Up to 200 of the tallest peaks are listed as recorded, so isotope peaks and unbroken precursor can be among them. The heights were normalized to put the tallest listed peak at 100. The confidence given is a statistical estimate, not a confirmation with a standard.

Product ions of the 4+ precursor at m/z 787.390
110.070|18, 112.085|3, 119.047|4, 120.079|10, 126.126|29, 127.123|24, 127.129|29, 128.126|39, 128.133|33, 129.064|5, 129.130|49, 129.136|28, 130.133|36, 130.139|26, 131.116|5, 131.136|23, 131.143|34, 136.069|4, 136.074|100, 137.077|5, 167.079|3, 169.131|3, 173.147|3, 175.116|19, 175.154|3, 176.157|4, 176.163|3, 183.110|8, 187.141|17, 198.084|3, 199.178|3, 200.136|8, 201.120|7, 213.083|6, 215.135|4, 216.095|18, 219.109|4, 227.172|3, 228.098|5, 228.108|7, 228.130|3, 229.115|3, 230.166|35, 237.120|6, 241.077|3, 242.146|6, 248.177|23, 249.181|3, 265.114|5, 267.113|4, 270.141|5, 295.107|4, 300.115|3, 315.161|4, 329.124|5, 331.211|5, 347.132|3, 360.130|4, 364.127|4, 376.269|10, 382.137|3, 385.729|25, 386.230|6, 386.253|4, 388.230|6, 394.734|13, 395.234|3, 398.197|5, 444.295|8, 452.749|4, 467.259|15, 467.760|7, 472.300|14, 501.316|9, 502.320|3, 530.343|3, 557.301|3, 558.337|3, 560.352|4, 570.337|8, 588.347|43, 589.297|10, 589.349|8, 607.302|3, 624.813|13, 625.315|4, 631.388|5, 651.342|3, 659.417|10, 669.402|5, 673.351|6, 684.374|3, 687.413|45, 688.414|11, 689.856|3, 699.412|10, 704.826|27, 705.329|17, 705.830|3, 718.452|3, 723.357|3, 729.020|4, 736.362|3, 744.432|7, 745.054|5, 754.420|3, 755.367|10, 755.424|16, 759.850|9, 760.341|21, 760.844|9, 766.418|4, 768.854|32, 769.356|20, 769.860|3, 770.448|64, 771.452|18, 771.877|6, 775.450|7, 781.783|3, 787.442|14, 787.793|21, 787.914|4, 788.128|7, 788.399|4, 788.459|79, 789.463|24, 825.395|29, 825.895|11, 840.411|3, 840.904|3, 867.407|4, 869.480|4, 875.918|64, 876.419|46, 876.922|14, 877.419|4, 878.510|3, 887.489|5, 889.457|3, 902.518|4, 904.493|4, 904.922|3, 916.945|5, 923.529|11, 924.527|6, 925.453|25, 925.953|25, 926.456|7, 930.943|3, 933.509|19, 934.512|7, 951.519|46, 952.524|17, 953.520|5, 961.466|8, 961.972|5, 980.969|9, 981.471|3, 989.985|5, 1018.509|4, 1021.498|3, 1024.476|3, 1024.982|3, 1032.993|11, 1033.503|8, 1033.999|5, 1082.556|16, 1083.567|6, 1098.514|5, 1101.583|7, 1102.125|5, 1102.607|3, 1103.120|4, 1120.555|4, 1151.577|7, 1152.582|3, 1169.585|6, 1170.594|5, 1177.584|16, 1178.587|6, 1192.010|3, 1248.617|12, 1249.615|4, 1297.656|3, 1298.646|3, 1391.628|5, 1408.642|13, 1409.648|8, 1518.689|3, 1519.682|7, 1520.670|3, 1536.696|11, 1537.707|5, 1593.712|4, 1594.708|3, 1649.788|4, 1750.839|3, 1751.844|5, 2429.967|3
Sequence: [TMT6plex]-TLGSVTYMSQVTIQC[Carbamidomethyl]AGSEEK[TMT6plex]NER (confidence 0.99)
Modifications: a TMT 6/10/11-plex tag on the N-terminus, carbamidomethylation on C15 and a TMT 6/10/11-plex tag on K21 | Elemental formula: C126[13C]8H222N34[15N]2O46S2 | Calculated mass: 3145.5789 Da | Matched intensity: 74% | Backbone bonds with an ion: 19 of 23 | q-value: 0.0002 | From protein: Rho guanine nucleotide exchange factor 7 (Arhgef7, Q9ES28) | Residues: 455-478 | Organism: Mus musculus | Neutral mass: 3145.531 Da
Peak identities: 112.09 is imm(R-NH3), 126.13 is reporter ion, 127.12 is reporter ion, 127.13 is reporter ion, 128.13 is reporter ion, 128.13 is reporter ion, 129.06 is internal AG, 129.13 is reporter ion, 129.14 is reporter ion, 130.13 is reporter ion, 130.14 is reporter ion, 131.14 is reporter ion, 131.14 is reporter ion, 136.07 is imm(Y), 137.08 is imm(Y) iso1, 175.12 is y1, 183.11 is internal VT-H2O, 187.14 is internal TI-CO, 198.08 is internal SQ-H2O, 200.14 is internal QV-CO, 201.12 is internal VT, 215.14 is internal TI, 216.10 is internal SQ, 228.13 is internal QV, 230.17 is cleaved tag, 237.12 is internal TY-CO, 242.15 is internal IQ, 265.11 is internal TY, 267.11 is internal YM-CO, 295.11 is internal YM, 315.16 is internal SQV, 329.12 is internal MSQ-H2O, 331.21 is b1, 347.13 is internal MSQ, 360.13 is internal QC[Carbamidomethyl]A, 364.13 is internal YMS-H2O, 382.14 is internal YMS, 388.23 is y4++, 444.30 is b2, 452.75 is y5++, 472.30 is internal K[TMT6plex]N, 501.32 is b3, 502.32 is b3 iso1, 560.35 is a4, 570.34 is b4-H2O, 588.35 is b4, 589.30 is y8++, 589.35 is b4 iso1, 624.81 is y9++, 625.32 is y9++ iso1, 659.42 is a5, 669.40 is b5-H2O, 687.41 is b5, 688.41 is b5 iso1, 704.83 is y10++, 705.33 is y10++ iso1, 705.83 is y10++ iso2, 759.85 is y11-H2O++, 760.34 is y11-NH3++, 760.84 is y11-NH3++ iso1, 768.85 is y11++, 769.36 is y11++ iso1, 769.86 is y11++ iso2, 770.45 is b6-H2O, 771.45 is b6-H2O iso1, 775.45 is y4, 825.40 is y12++, 825.90 is y12++ iso1, 867.41 is y13-NH3++, 875.92 is y13++, 876.42 is y13++ iso1, 876.92 is y13++ iso2, 877.42 is y13++ iso3, 904.49 is y5, 916.95 is y14-NH3++, 923.53 is a7, 924.53 is a7 iso1, 925.45 is y14++, 925.95 is y14++ iso1, 926.46 is y14++ iso2, 933.51 is b7-H2O, 934.51 is b7-H2O iso1, 951.52 is b7, 952.52 is b7 iso1, 953.52 is b7 iso2, 980.97 is y15-NH3++, 981.47 is y15-NH3++ iso1, 1024.48 is y16-NH3++, 1024.98 is y16-NH3++ iso1, 1032.99 is y16++, 1033.50 is y16++ iso1, 1034.00 is y16++ iso2, 1082.56 is b8, 1083.57 is b8 iso1, 1098.51 is y17++, 1120.56 is y7, 1151.58 is b9-H2O, 1152.58 is b9-H2O iso1, 1169.59 is b9, 1170.59 is b9 iso1, 1177.58 is y8, 1178.59 is y8 iso1, 1248.62 is y9, 1249.62 is y9 iso1, 1297.66 is b10, 1391.63 is y10-NH3, 1408.64 is y10, 1409.65 is y10 iso1, 1518.69 is y11-H2O, 1519.68 is y11-NH3, 1536.70 is y11, 1537.71 is y11 iso1, 1649.79 is y12, 1750.84 is y13, 1751.84 is y13 iso1

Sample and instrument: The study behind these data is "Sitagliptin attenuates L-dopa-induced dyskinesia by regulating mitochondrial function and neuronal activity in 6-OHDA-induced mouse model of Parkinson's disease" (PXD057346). Taxonomy: Mus musculus. Peptides were produced with trypsin as the protease. The spectra come from Orbitrap Exploris 240, and fragmentation was by HCD.